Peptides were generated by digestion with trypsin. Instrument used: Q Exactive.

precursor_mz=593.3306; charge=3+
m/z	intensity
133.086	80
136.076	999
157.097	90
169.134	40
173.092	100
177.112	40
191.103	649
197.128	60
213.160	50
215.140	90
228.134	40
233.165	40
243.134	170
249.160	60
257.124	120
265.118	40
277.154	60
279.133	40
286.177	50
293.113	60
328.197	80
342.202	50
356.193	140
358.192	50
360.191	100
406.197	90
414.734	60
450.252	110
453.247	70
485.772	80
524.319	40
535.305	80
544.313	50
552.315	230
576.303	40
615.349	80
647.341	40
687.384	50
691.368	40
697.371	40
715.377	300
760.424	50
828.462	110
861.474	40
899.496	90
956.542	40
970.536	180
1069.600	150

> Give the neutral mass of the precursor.
1776.970 Da, from (m/z − 1.00728) × 3.

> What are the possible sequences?
VGAGAPVYLAAVLEYLTA - high, 99%

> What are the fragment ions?
136.076 (imm(Y)) | 157.097 (b_2+) | 169.134 (int. PV-CO) | 173.092 (y_2-H2O+) | 191.103 (y_2+) | 197.128 (int. PV) | 213.160 (int. VL) | 215.140 (int. LT) | 228.134 (b_3+) | 243.134 (int. LE) | 249.160 (int. YL-CO) | 257.124 (int. GAGA) | 265.118 (int. EY-CO) | 277.154 (int. YL) | 286.177 (y_3-H2O+) | 293.113 (int. EY) | 328.197 (a_5+) | 342.202 (int. VLE) | 356.193 (b_5+) | 360.191 (int. PVY) | 406.197 (int. LEY) | 453.247 (b_6+) | 524.319 (a_7+) | 544.313 (int. PVYLA) | 552.315 (b_7+) | 615.349 (int. PVYLAA) | 687.384 (a_8+) | 691.368 (y_6-H2O+) | 697.371 (b_8-H2O+) | 715.377 (b_8+) | 828.462 (b_9+) | 861.474 (y_8-H2O+) | 899.496 (b_10+) | 970.536 (b_11+) | 1069.600 (b_12+)